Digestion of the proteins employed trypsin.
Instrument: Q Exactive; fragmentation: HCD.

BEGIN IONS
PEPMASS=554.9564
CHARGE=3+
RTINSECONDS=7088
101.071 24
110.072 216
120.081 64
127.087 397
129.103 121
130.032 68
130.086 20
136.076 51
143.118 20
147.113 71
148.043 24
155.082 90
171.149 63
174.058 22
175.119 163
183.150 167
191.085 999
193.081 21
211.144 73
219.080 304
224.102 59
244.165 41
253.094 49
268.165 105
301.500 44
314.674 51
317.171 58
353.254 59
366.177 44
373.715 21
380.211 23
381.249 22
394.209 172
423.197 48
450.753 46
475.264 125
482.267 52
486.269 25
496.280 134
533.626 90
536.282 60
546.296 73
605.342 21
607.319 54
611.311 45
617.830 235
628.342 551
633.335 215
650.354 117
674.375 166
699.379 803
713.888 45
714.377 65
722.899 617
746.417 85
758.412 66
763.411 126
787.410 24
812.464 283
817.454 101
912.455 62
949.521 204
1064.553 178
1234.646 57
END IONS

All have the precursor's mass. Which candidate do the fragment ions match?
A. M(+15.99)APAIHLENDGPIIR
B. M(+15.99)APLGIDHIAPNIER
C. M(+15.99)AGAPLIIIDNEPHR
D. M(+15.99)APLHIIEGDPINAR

B
Number of matched b and y ions: 5 for A, 14 for B, 4 for C and 7 for D.

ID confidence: 90%
Peak annotations: 110.072 imm. H, 155.082 b2-CH4SO, 175.119 y1, 183.150 internal PL-CO, 191.085 a2, 211.144 internal PL, 219.080 b2, 253.094 internal DH, 268.165 internal PLG, 314.674 y5^2+, 366.177 internal IDH, 381.249 internal PLGI, 423.197 internal GIDH, 475.264 y8^2+, 482.267 y13^3+, 496.280 internal PLGID, 533.626 parent-CH4SO^3+, 611.311 y5-NH3, 617.830 y11^2+, 628.342 y5, 633.335 internal PLGIDH, 650.354 b7-CH4SO, 674.375 y12^2+, 699.379 y6, 713.888 y13-H2O^2+, 722.899 y13^2+, 758.412 y14^2+, 787.410 b8-CH4SO, 812.464 y7, 949.521 y8, 1064.553 y9, 1234.646 y11